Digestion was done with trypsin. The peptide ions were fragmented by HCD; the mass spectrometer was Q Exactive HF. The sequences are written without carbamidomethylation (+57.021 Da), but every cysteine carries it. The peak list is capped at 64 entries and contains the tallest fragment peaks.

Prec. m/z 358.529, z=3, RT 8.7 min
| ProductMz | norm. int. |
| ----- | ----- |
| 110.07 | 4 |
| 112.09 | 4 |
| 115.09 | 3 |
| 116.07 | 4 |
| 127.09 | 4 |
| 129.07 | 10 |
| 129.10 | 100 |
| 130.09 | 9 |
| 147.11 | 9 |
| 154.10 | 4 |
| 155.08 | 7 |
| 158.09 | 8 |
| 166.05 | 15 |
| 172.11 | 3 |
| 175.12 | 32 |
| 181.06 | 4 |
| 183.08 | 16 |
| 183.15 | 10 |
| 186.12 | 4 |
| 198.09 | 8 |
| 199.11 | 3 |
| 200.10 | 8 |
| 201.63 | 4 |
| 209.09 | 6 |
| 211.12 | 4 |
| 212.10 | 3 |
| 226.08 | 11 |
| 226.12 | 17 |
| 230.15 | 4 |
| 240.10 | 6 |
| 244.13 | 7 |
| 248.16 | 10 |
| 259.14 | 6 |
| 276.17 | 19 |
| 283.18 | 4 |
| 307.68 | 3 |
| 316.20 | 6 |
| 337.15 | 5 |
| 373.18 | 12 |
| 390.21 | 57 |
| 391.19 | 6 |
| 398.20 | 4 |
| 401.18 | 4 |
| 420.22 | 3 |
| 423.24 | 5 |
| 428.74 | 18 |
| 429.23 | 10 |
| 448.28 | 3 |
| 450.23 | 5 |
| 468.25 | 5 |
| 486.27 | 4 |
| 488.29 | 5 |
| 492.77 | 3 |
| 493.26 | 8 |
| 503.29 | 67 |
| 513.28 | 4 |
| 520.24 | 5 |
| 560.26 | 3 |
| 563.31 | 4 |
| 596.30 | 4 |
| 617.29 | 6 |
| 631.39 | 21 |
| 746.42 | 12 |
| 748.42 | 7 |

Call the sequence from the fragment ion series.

Neutral mass 1072.565 Da (precursor m/z 358.529, 3+).

y series | from C-terminus | start H2O + H+ (19.018):
y1 175.12: +156.10 = R
y2 276.17: +101.05 = T
y3 390.21: +114.04 = N
y4 503.29: +113.08 = L/I
y5 631.39: +128.10 = K
y6 746.42: +115.03 = D
Delta mass, final y ion to intact peptide (MH+): 327.15 = an open gap

That gives [327.15]DKLNTR; these steps do not settle the rest. I and L are not distinguished.

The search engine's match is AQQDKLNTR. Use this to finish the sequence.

327.15: AQQ, 327.154 by calculation
The whole peptide comes to 1072.563 Da, against 1072.565 measured.

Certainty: 99%
Peaks accounted for: {"112.09": "imm R-NH3", "158.09": "y1-NH3", "172.11": "a2", "175.12": "y1", "183.08": "b2-NH3", "200.10": "b2", "244.13": "internal DK", "259.14": "y2-NH3", "276.17": "y2", "307.68": "y5-NH3++", "316.20": "y5++", "373.18": "y3-NH3", "390.21": "y3", "391.19": "b7-NH3++", "428.74": "y7-H2O++", "429.23": "y7-NH3++", "450.23": "b8++", "486.27": "y4-NH3", "492.77": "y8-H2O++", "493.26": "y8-NH3++", "503.29": "y4", "631.39": "y5", "746.42": "y6"}